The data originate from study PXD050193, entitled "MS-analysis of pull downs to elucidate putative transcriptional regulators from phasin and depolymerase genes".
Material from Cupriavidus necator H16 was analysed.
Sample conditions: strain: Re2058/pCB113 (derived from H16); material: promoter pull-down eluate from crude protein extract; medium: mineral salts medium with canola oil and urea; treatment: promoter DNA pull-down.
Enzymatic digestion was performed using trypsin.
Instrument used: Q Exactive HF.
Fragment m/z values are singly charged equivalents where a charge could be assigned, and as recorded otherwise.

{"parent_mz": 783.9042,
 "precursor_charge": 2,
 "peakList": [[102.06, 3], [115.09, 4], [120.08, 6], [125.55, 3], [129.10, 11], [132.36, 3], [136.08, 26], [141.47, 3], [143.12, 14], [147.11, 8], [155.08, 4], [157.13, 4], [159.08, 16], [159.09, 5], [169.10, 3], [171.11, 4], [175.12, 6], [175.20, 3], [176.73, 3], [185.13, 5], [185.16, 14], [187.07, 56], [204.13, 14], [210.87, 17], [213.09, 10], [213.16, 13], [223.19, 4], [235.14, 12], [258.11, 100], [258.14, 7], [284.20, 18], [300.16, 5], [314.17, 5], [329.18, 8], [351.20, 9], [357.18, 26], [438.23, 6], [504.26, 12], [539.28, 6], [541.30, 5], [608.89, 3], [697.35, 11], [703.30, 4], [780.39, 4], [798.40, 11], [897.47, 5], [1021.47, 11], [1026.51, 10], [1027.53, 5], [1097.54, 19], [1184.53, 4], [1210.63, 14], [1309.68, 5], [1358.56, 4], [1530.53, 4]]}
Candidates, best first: {"DAAVLAEVTGTTSFGK": "firm, 99%"}
Modified residues: none
Monoisotopic mass: 1565.7937 Da
Explained intensity: 73%
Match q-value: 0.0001
From protein: DNA-directed RNA polymerase subunit beta' (rpoC, Q0K607)
Protein's organism: Cupriavidus necator
Precursor neutral mass: 1565.794 Da
Peak assignments:
| m/z | ion |
|---|---|
| 102.06 | imm(E) |
| 120.08 | imm(F) |
| 129.10 | y1-H2O+ |
| 143.12 | int AV-CO |
| 147.11 | y1+ |
| 157.13 | int LA-CO |
| 159.08 | a2+ |
| 171.11 | int AV |
| 185.13 | int LA |
| 185.16 | int VL-CO |
| 187.07 | b2+ |
| 204.13 | y2+ |
| 213.16 | int VL |
| 258.11 | b3+ |
| 284.20 | int AVL |
| 300.16 | int AEV |
| 314.17 | int LAE |
| 329.18 | a4+ |
| 351.20 | y3+ |
| 357.18 | b4+ |
| 438.23 | y4+ |
| 539.28 | y5+ |
| 541.30 | b6+ |
| 697.35 | y7+ |
| 780.39 | y8-H2O+ |
| 798.40 | y8+ |
| 897.47 | y9+ |
| 1026.51 | y10+ |
| 1097.54 | y11+ |
| 1210.63 | y12+ |
| 1309.68 | y13+ |